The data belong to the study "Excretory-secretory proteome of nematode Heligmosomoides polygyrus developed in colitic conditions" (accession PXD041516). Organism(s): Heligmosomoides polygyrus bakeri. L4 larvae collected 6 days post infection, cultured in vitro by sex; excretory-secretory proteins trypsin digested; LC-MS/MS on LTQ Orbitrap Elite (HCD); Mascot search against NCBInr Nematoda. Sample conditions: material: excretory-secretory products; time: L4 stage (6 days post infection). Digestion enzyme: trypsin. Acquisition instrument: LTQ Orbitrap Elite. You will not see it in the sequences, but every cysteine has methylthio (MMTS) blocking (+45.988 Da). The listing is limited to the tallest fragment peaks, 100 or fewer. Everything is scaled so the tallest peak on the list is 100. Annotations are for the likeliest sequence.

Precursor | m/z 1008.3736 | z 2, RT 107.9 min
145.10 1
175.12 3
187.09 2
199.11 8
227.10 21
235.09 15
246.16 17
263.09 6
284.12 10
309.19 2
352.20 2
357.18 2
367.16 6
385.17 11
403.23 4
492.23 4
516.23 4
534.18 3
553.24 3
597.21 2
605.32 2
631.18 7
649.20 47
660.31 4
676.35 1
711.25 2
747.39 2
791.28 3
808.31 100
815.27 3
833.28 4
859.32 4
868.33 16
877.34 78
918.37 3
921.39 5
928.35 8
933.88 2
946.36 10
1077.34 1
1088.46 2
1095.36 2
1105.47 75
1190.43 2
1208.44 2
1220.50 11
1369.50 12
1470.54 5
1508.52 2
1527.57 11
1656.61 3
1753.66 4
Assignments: 175.12 -> y1 | 199.11 -> internal-PE-CO | 227.10 -> internal-PE | 235.09 -> a2 | 246.16 -> y2 | 263.09 -> b2 | 284.12 -> internal-PEG | 385.17 -> internal-PEGT | 553.24 -> y10(2+) | 597.21 -> y5 | 649.20 -> internal-PEGTCD | 711.25 -> y6 | 791.28 -> y7-NH3 | 808.31 -> y7 | 868.33 -> y16-H2O(2+) | 877.34 -> y16(2+) | 921.39 -> y8 | 933.88 -> y17(2+) | 1077.34 -> b10-H2O | 1095.36 -> b10 | 1105.47 -> y10 | 1190.43 -> b11-H2O | 1208.44 -> b11 | 1220.50 -> y11 | 1369.50 -> y12 | 1470.54 -> y13 | 1527.57 -> y14 | 1656.61 -> y15 | 1753.66 -> y16
Shortlist:
1. CLPEGTCDPSIPNSCDAR [secure, 99%]
Mods: only the fixed ones; Molecular formula: C77H126N22O29S6; Calculated mass: 2014.7385 Da; Precursor error: -2.9 ppm; Bonds covered: 14 of 17; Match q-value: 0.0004